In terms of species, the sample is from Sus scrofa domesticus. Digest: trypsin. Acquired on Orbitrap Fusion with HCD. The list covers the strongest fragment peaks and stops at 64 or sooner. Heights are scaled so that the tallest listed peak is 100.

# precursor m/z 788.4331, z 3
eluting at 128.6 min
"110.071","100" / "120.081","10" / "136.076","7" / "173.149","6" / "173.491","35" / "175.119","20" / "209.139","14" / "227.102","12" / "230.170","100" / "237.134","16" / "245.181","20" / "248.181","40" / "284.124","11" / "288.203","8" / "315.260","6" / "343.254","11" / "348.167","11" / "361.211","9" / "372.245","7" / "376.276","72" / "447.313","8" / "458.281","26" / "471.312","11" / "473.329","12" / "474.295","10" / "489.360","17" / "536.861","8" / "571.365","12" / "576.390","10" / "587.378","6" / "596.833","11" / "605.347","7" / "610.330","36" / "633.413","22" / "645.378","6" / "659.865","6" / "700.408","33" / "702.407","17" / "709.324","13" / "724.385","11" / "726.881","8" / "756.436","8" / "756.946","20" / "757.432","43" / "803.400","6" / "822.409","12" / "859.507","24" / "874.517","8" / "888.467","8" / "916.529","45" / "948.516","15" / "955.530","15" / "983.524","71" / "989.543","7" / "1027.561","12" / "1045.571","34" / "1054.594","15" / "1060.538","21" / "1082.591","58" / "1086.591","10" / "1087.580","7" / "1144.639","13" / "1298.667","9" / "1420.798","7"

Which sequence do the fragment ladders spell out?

The precursor, m/z 788.4331 with charge state 3+, has neutral mass 2362.277 Da.

For the y series, read from the C-terminus and start from water plus a proton (19.018):
y1 376.276: +357.258 = K(+229.16)
y2 489.360: +113.084 = L/I
y3 576.390: +87.030 = S
y4 633.413: +57.023 = G
y6 859.507: +226.094 = a gap consistent with E + P
y7 916.529: +57.022 = G
y8 1045.571: +129.042 = E
y9 1144.639: +99.068 = V
Between the last y ion and the whole peptide (MH+): 1218.65 = an open gap

b ladder, read from the N-terminal end, beginning with a proton (1.007):
b1 343.254: +342.247 = L/I with the terminal +229.16
b2 458.281: +115.027 = D
b3 571.365: +113.084 = L/I
b4 700.408: +129.043 = E
b5 757.432: +57.024 = G
b7 983.524: +226.092 = a gap consistent with E + P
b8 1082.591: +99.067 = V

The complement of y 1144.639 lies 137.06 from b 1082.591: H

That gives [+229.1629]-LDLEG<226.092>VHVEG<226.094>GSLK[+229.1629]; these steps do not settle the rest. Each L may be isoleucine.

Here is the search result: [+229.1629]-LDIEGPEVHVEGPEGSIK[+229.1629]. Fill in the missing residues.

Gap 226.092 -> PE (226.095)
Gap 226.094 -> PE (226.095)
Calculated mass 2362.279 Da; observed 2362.277 Da.

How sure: confident, 99%
Annotated peaks:
mz,ion
376.276,y(1)
489.360,y(2)
245.181,y(2)++
576.390,y(3)
633.413,y(4)
859.507,y(6)
916.529,y(7)
1045.571,y(8)
1144.639,y(9)
343.254,b(1)
458.281,b(2)
571.365,b(3)
700.408,b(4)
757.432,b(5)
983.524,b(7)
1082.591,b(8)
610.330,b(9)++
659.865,b(10)++
724.385,b(11)++
1027.561,y(8)-H2O
315.260,a(1)
955.530,a(7)
1054.594,a(8)
209.139,internal VH-CO
227.102,internal PE
237.134,internal VH
284.124,internal EGP
110.071,immonium H
230.170,intact tag
Likely interfering peptide: [+229.1629]-MLLDGEIQAK[+229.1629] [z=2] - y(2) 447.313, b(2) 474.295, b(3) 587.378, b(4) 702.407, y(6) 874.517, b(6) 888.467, y(7) 989.543